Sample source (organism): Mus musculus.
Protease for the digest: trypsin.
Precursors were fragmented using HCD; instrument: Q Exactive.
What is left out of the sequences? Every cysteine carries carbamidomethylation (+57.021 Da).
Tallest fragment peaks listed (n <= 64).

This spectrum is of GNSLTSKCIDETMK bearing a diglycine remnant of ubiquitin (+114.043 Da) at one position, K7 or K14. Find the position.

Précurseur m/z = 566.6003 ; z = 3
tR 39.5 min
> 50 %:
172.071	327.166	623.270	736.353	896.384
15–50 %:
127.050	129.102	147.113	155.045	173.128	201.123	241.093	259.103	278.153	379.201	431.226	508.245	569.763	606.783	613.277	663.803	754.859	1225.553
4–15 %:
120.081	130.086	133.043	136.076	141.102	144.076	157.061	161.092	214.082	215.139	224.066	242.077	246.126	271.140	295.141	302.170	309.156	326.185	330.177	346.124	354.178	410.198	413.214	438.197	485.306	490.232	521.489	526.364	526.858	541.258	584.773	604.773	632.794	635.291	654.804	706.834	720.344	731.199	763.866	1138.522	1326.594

Judged by y5+ at 623.270, y6+ at 736.353 and y7+ at 896.384, the fit is to K7 and not to K14. The modification sits at K7, so the peptide is GNSLTSK(gg)CIDETMK.

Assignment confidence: 99%
Matched peaks: [(129.102, "y1-H2O+"), (130.086, "y1-NH3+"), (133.043, "immonium C(cam)"), (144.076, "a2+"), (147.113, "y1+"), (155.045, "b2-NH3+"), (172.071, "b2+"), (173.128, "internal SL-CO"), (201.123, "internal SL"), (215.139, "internal LT"), (241.093, "b3-H2O+"), (242.077, "b3-NH3+"), (259.103, "b3+"), (278.153, "y2+"), (302.170, "internal SLT"), (330.177, "internal SK(gg)"), (346.124, "internal DET"), (354.178, "b4-H2O+"), (379.201, "y3+"), (413.214, "internal TSK(gg)-H2O"), (431.226, "internal TSK(gg)"), (490.232, "y4-H2O+"), (508.245, "y4+"), (569.763, "y8++"), (604.773, "y9-NH3++"), (613.277, "y9++"), (623.270, "y5+"), (654.804, "y10-H2O++"), (663.803, "y10++"), (720.344, "y11++"), (736.353, "y6+"), (754.859, "y12-H2O++"), (763.866, "y12++"), (896.384, "y7+"), (1138.522, "y8+"), (1225.553, "y9+"), (1326.594, "y10+")]